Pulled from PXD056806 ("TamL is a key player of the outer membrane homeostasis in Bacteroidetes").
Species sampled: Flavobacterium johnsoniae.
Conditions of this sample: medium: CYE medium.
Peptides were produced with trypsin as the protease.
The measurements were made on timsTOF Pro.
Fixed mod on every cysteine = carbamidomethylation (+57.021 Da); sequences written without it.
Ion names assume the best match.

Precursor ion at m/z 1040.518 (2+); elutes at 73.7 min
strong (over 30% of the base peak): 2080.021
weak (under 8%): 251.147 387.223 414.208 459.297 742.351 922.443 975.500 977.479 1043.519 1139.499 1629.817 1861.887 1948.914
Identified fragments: 251.15 = b2+ +LH, 414.21 = b3+ +Y, 742.35 = b6+ +NDV, 1861.89 = b16+, 1948.91 = b17+ +S, 922.44 = b16-H2O++
First choice: LHYNDVDDLKLSDVAYSL, 90%
Modified residues: none | Molecular formula: C93H142N22O32 | Calculated monoisotopic mass: 2079.0161 Da | Matched intensity: 12% | Precursor neutral mass: 2079.021 Da | Residues whose order the peaks leave open: L1-H2, N4-V6, D7-Y16